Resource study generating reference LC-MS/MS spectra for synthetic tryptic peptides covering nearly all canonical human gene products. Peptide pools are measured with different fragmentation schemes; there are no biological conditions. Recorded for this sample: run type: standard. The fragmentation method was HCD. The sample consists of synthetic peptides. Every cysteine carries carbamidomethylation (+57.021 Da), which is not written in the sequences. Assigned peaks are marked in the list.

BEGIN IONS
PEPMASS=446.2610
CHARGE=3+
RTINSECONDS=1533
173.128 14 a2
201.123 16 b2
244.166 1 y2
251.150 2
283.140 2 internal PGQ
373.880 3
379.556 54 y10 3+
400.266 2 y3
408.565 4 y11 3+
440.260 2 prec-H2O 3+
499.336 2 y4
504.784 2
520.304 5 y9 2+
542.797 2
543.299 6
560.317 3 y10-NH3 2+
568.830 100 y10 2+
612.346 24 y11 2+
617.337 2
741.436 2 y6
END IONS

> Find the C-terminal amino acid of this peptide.
K, lysine.

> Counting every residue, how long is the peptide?
It has 12 residues.

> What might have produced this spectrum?
ISPGQINQVRPK - 99%